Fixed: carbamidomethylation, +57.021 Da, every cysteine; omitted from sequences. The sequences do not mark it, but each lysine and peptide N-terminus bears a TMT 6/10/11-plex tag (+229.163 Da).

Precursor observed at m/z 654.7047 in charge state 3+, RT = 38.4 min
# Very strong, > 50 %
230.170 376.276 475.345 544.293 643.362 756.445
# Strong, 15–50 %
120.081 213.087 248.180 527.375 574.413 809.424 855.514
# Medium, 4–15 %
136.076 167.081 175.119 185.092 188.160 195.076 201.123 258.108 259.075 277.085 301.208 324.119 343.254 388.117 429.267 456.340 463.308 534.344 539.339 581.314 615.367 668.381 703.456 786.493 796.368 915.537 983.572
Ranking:
1) AQDVLVQEM(ox)EVVK	99%
Modified residues: oxidation on M9
Formula: C80[13C]8H150N18[15N]2O27S
Matched intensity: 72%
Backbone bonds with an ion: 11 of 12
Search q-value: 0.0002
Observed mass: 1961.092 Da
Marked peaks:
  230.170 intact tag
  258.108 internal QE
  259.075 internal EM(ox)-H2O
  277.085 internal EM(ox)
  301.208 b1+
  376.276 y1+
  429.267 b2+
  475.345 y2+
  544.293 b3+
  574.413 y3+
  615.367 a4+
  643.362 b4+
  703.456 y4+
  756.445 b5+
  786.493 y5-CH4SO+
  855.514 b6+
  915.537 y6-CH4SO+
  983.572 b7+

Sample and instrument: Origin (species): Rattus norvegicus. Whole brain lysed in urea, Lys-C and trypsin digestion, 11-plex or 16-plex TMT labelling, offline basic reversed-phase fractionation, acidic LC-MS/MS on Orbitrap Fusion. Sample conditions: material: whole brain. Digestion protease: trypsin. The measurements used Orbitrap Fusion as the mass spectrometer and HCD for fragmentation.